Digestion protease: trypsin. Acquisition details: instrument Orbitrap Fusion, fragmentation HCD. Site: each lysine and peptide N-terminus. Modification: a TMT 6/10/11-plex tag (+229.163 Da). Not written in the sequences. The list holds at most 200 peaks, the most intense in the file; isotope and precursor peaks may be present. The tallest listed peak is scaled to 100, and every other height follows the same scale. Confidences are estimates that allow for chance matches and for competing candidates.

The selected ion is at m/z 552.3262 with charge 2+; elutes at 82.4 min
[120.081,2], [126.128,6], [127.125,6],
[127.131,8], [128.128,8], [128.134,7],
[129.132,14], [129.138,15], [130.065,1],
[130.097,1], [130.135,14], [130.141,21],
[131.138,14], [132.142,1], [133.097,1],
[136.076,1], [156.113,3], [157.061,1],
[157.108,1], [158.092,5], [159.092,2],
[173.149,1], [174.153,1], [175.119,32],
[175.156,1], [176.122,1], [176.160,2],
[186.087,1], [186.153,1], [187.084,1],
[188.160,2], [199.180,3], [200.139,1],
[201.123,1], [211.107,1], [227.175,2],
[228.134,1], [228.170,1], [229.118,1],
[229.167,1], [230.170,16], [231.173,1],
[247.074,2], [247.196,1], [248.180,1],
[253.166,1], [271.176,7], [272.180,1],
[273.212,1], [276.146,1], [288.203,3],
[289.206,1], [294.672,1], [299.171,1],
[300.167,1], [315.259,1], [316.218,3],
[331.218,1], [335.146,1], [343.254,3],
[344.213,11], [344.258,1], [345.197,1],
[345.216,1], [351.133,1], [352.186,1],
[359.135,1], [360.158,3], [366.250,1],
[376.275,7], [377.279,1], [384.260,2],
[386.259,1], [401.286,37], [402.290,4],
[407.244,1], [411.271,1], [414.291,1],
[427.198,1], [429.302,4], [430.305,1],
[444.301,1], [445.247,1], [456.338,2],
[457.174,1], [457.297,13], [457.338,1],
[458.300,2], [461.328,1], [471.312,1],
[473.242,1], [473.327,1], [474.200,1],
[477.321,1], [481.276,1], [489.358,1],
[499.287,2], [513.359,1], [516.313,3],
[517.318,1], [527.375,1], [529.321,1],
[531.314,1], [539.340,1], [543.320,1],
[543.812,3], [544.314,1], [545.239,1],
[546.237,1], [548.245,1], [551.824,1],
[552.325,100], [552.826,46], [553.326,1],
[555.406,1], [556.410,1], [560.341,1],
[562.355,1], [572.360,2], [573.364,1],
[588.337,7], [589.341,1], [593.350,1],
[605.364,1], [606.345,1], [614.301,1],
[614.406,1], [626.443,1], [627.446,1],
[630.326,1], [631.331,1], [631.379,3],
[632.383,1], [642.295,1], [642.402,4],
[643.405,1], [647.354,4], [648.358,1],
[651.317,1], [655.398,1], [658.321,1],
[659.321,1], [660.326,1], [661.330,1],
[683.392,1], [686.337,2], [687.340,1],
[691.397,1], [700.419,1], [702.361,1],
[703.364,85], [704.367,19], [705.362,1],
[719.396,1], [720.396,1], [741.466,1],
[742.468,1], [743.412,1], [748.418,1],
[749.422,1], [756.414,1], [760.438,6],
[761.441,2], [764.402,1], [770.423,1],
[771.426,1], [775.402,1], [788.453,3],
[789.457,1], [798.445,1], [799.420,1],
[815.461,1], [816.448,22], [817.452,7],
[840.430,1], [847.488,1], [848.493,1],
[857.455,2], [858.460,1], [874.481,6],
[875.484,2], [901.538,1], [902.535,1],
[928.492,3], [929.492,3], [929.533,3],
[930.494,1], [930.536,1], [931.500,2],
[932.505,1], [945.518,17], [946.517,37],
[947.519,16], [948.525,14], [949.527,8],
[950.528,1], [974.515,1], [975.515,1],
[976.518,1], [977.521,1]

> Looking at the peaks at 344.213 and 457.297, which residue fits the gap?
gap=113.084; residue=leucine or isoleucine (L/I); residue mass=113.084

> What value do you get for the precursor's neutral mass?
With 1.00728 as the proton mass, (m/z − 1.00728) × 2 = 1102.638 Da.

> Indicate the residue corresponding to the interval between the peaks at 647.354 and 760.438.
The gap is 113.084, which matches leucine or isoleucine (L/I), residue mass 113.084.

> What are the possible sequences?
NLMDIIR
How sure: high, 99%
Other possibilities: none

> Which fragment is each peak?
y1+ +R (175.119), y2+ +I (288.203), y3+ +I (401.286), y4+ +D (516.313), y5+ +M (647.354), y6+ +L (760.438), b1+ +N (344.213), b2+ +L (457.297), b3+ +M (588.337), b4+ +D (703.364), b5+ +I (816.448), b6+ +I (929.533), y1-H2O+ (157.108), y1-NH3+ (158.092), y2-NH3+ (271.176), y3-NH3+ (384.260), y4-NH3+ (499.287), y5-NH3+ (630.326), y6-NH3+ (743.412), b4-NH3+ (686.337), b5-H2O+ (798.445), b5-NH3+ (799.420), a1+ (316.218), a2+ (429.302), a3+ (560.341), a5+ (788.453), a6+ (901.538), parent-H2O++ (543.320), parent-NH3++ (543.812), parent++ (552.325), int. II-CO (199.180), int. DI-CO (201.123), int. II (227.175), int. DI (229.118), int. MD (247.074), int. LMD (360.158), int. LMDI (473.242), tag ion (230.170), tag reporter (126.128), tag reporter (127.125), tag reporter (127.131), tag reporter (128.128), tag reporter (128.134), tag reporter (129.132), tag reporter (129.138), tag reporter (130.135), tag reporter (130.141), tag reporter (131.138), tag reporter isotope (132.142), y1+ isotope (176.122), tag ion isotope (231.173), y2-NH3+ isotope (272.180), y2+ isotope (289.206), b1+ isotope (345.216), y3+ isotope (402.290), a2+ isotope (430.305), b2+ isotope (458.300), y4+ isotope (517.318), parent-NH3++ isotope (544.314), parent++ isotope (552.826), parent++ 2nd isotope (553.326), b3+ isotope (589.341), y5-NH3+ isotope (631.331), y5+ isotope (648.358), b4-NH3+ isotope (687.340), b4+ isotope (704.367), y6+ isotope (761.441), a5+ isotope (789.457), b5+ isotope (817.452), a6+ isotope (902.535), b6+ isotope (930.536)

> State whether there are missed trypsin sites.
No, none.